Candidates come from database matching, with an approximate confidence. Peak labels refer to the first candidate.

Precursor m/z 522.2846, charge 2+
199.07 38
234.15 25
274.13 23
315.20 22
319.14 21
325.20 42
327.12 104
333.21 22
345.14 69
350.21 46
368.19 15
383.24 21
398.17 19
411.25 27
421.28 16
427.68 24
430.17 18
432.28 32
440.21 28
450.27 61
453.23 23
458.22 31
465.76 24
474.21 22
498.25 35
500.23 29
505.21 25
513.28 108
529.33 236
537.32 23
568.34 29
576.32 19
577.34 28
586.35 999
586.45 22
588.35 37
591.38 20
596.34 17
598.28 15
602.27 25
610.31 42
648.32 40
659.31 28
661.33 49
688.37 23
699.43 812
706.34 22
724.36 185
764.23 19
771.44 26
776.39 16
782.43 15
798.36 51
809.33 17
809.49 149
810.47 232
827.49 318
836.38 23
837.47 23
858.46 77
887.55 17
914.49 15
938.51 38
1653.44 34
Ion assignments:
586.35: y6
699.43: y7
827.49: y8
529.33: y5
810.47: y8-NH3
809.49: y8-H2O
513.28: p-H2O++
327.12: b3-H2O
345.14: b3
199.07: b2-H2O
432.28: y4
458.22: b4
568.34: y6-H2O
440.21: b4-H2O
234.15: y2
333.21: y3
315.20: y3-H2O
Leading candidate: DTQIGPVVSK [0.99]
Formula: C45H78N12O16
Precursor mass error: -10.7 ppm
Backbone bonds with an ion: 7 of 9
Protein: aldehyde dehydrogenase (NAD(+)) (PDIGIT_LOCUS2036, A0A9W4U4B3)
Position in protein: 304-313
Organism: Periconia digitata
Observed mass: 1042.555 Da

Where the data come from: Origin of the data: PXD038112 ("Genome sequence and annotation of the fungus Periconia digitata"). Species: Periconia digitata. Recorded for this sample: strain: Y3 (CNCM I-4278); material: mycelium. Peptides were produced with trypsin as the protease. Tandem mass spectra were obtained on timsTOF Pro.